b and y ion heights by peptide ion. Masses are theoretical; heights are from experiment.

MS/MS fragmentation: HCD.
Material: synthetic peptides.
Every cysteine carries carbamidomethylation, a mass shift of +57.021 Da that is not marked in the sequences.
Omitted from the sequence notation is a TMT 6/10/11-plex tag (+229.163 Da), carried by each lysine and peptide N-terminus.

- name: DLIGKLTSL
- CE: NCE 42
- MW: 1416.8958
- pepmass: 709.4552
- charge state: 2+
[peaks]
Mz=132.102, h=100, annotation=y1
Mz=219.134, h=400, annotation=y2
Mz=345.197, h=9999, annotation=b1
Mz=458.281, h=7597, annotation=b2
Mz=493.326, h=3701, annotation=b5(2+)
Mz=549.868, h=1999, annotation=b6(2+)
Mz=571.365, h=4299, annotation=b3
Mz=600.392, h=1700, annotation=b7(2+)
Mz=628.387, h=1700, annotation=b4
Mz=643.908, h=800, annotation=b8(2+)
Mz=790.524, h=600, annotation=y5
Mz=847.545, h=3000, annotation=y6
Mz=960.629, h=1600, annotation=y7
Mz=1073.713, h=1200, annotation=y8

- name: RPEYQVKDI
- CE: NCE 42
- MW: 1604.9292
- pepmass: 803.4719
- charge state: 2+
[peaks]
Mz=386.271, h=9999, annotation=b1
Mz=452.248, h=800, annotation=b5(2+)
Mz=604.387, h=3601, annotation=y3
Mz=612.367, h=2400, annotation=b3
Mz=680.411, h=1400, annotation=b7(2+)
Mz=703.455, h=1400, annotation=y4
Mz=737.925, h=5400, annotation=b8(2+)
Mz=775.430, h=1100, annotation=b4
Mz=831.514, h=800, annotation=y5
Mz=903.489, h=1300, annotation=b5
Mz=994.577, h=1500, annotation=y6
Mz=1002.557, h=1100, annotation=b6
Mz=1220.672, h=4099, annotation=y8

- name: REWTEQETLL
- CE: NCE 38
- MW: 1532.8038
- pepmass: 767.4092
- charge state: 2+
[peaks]
Mz=132.102, h=400, annotation=y1
Mz=245.186, h=1500, annotation=y2
Mz=386.271, h=700, annotation=b1
Mz=466.245, h=3100, annotation=b5(2+)
Mz=515.314, h=600, annotation=b2
Mz=530.275, h=4799, annotation=b6(2+)
Mz=594.796, h=9999, annotation=b7(2+)
Mz=603.335, h=100, annotation=y5
Mz=645.320, h=7001, annotation=b8(2+)
Mz=701.393, h=700, annotation=b3
Mz=701.862, h=1200, annotation=b9(2+)
Mz=802.441, h=200, annotation=b4
Mz=931.484, h=1500, annotation=b5
Mz=1059.542, h=900, annotation=b6
Mz=1188.585, h=1200, annotation=b7
Mz=1289.632, h=900, annotation=b8

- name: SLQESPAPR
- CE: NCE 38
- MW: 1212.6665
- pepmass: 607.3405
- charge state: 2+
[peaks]
Mz=175.119, h=4226, annotation=y1
Mz=272.172, h=3662, annotation=y2
Mz=317.202, h=5351, annotation=b1
Mz=343.209, h=282, annotation=y3
Mz=430.286, h=4084, annotation=b2
Mz=440.262, h=3520, annotation=y4
Mz=527.294, h=9999, annotation=y5
Mz=558.345, h=4648, annotation=b3
Mz=656.336, h=1831, annotation=y6
Mz=687.387, h=7465, annotation=b4
Mz=774.419, h=6620, annotation=b5
Mz=784.395, h=1971, annotation=y7
Mz=871.472, h=704, annotation=b6
Mz=897.479, h=2113, annotation=y8
Mz=942.509, h=4365, annotation=b7

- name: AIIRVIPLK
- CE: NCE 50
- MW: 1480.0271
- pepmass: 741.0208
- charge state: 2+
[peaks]
Mz=301.207, h=9999, annotation=b1
Mz=342.242, h=380, annotation=b4(2+)
Mz=376.276, h=4809, annotation=y1
Mz=414.291, h=8988, annotation=b2
Mz=489.360, h=1393, annotation=y2
Mz=527.375, h=3923, annotation=b3
Mz=586.413, h=3164, annotation=y3
Mz=683.477, h=2279, annotation=b4
Mz=699.497, h=380, annotation=y4
Mz=782.545, h=380, annotation=b5
Mz=895.629, h=253, annotation=b6

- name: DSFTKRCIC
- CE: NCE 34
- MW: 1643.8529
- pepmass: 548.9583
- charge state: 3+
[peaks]
Mz=179.048, h=9301, annotation=y1
Mz=292.133, h=1500, annotation=y2
Mz=345.197, h=7997, annotation=b1
Mz=432.229, h=3501, annotation=b2
Mz=452.163, h=500, annotation=y3
Mz=483.265, h=800, annotation=y5(2+)
Mz=519.305, h=7299, annotation=b5(2+)
Mz=579.298, h=2700, annotation=b3
Mz=597.356, h=1600, annotation=b6(2+)
Mz=607.323, h=1100, annotation=y7(2+)
Mz=608.264, h=400, annotation=y4
Mz=650.839, h=9999, annotation=y8(2+)
Mz=677.371, h=400, annotation=b7(2+)

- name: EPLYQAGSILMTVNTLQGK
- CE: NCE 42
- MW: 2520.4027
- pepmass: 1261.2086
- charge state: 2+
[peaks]
Mz=359.213, h=9999, annotation=b1
Mz=376.276, h=2400, annotation=y1
Mz=433.297, h=4899, annotation=y2
Mz=456.266, h=3401, annotation=b2
Mz=561.356, h=3601, annotation=y3
Mz=569.350, h=4099, annotation=b3
Mz=674.440, h=1500, annotation=y4
Mz=732.413, h=3300, annotation=b4
Mz=775.488, h=1300, annotation=y5
Mz=860.472, h=2800, annotation=b5
Mz=889.530, h=1800, annotation=y6
Mz=931.509, h=1100, annotation=b6
Mz=1075.562, h=1700, annotation=b8
Mz=1089.646, h=700, annotation=y8
Mz=1188.646, h=700, annotation=b9
Mz=1220.687, h=500, annotation=y9
Mz=1301.730, h=400, annotation=b10
Mz=1333.771, h=300, annotation=y10

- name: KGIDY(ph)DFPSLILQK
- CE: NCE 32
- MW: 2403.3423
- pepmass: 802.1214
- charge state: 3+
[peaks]
Mz=294.218, h=300, annotation=b1(2+)
Mz=309.213, h=200, annotation=y3(2+)
Mz=322.728, h=300, annotation=b2(2+)
Mz=376.276, h=3200, annotation=y1
Mz=379.270, h=700, annotation=b3(2+)
Mz=422.297, h=100, annotation=y5(2+)
Mz=436.784, h=3899, annotation=b4(2+)
Mz=504.334, h=4599, annotation=y2
Mz=514.339, h=1700, annotation=y7(2+)
Mz=558.299, h=500, annotation=b5(2+)
Mz=587.428, h=300, annotation=b1
Mz=587.873, h=300, annotation=y8(2+)
Mz=615.812, h=9999, annotation=b6(2+)
Mz=617.418, h=7299, annotation=y3
Mz=689.346, h=7997, annotation=b7(2+)
Mz=730.502, h=3899, annotation=y4
Mz=737.873, h=1400, annotation=b8(2+)
Mz=757.534, h=200, annotation=b3
Mz=781.389, h=1800, annotation=b9(2+)
Mz=837.931, h=2099, annotation=b10(2+)
Mz=843.586, h=1100, annotation=y5
Mz=872.561, h=300, annotation=b4
Mz=880.957, h=300, annotation=y12(2+)
Mz=894.473, h=2900, annotation=b11(2+)
Mz=930.619, h=1300, annotation=y6
Mz=951.015, h=1000, annotation=b12(2+)
Mz=1015.044, h=400, annotation=b13(2+)
Mz=1027.671, h=3300, annotation=y7
Mz=1115.590, h=200, annotation=b5
Mz=1174.740, h=1200, annotation=y8
Mz=1230.617, h=900, annotation=b6
Mz=1377.686, h=1200, annotation=b7
Mz=1532.796, h=300, annotation=y10

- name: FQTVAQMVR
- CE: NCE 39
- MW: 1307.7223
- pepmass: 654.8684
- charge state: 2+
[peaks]
Mz=175.119, h=9999, annotation=y1
Mz=274.187, h=900, annotation=y2
Mz=377.239, h=6801, annotation=b1
Mz=405.228, h=1500, annotation=y3
Mz=505.297, h=3601, annotation=b2
Mz=533.286, h=1000, annotation=y4
Mz=604.324, h=2500, annotation=y5
Mz=606.345, h=4199, annotation=b3
Mz=703.392, h=2199, annotation=y6
Mz=705.413, h=5297, annotation=b4
Mz=776.450, h=4799, annotation=b5
Mz=804.440, h=3100, annotation=y7
Mz=904.509, h=5898, annotation=b6
Mz=932.498, h=4599, annotation=y8
Mz=1035.549, h=2099, annotation=b7
Mz=1134.618, h=1000, annotation=b8